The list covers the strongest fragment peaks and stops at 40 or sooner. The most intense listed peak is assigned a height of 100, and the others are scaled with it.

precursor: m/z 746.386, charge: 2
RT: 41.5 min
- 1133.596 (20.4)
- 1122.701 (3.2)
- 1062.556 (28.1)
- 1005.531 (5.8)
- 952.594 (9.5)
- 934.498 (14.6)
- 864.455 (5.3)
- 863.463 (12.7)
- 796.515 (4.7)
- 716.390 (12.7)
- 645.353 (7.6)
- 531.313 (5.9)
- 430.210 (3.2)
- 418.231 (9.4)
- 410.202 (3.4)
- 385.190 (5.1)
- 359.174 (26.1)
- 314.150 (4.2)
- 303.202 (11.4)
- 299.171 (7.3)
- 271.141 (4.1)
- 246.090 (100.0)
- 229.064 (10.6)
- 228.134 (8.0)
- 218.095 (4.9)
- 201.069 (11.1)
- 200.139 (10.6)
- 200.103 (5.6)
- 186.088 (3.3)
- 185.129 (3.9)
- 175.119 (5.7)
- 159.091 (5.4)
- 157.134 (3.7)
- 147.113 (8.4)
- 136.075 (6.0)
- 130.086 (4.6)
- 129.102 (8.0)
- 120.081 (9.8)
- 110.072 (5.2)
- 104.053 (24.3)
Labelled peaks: 147.113 y1, 303.202 y3, 418.231 y4, 531.313 y5, 645.353 y6, 716.390 y7, 863.463 y8, 934.498 y9, 1005.531 y10, 1062.556 y11, 1133.596 y12, 246.090 b2, 359.174 b3, 430.210 b4, 129.102 y1-H2O, 130.086 y1-NH3, 229.064 b2-NH3, 218.095 a2, 157.134 IA-CO internal, 185.129 IA internal, 186.088 AN internal, 200.103 AGA internal, 200.139 NI-CO internal, 228.134 NI internal, 271.141 AGAA internal, 299.171 NIA internal, 104.053 imm(M), 120.081 imm(F)
Top candidate: MNIAGAAFANIDGVK
How sure: high
Chemical formula: C65H106N18O20S
Calculated mass: 1490.7551 Da
From protein: Selenide, water dikinase (selD, A0A2T9QE86)
Protein's organism: Salmonella enterica
Observed mass: 1490.757 Da

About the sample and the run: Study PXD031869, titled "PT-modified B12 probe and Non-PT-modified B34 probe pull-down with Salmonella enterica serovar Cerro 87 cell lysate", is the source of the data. This sample is of Salmonella enterica subsp. enterica serovar Cerro origin. Conditions of this sample: strain: Cerro 87; material: cell lysate pull-down; medium: LB; treatment: PT-modified DNA probe B12 pull-down. Protein digestion was performed with trypsin. The measurements were made on Q Exactive.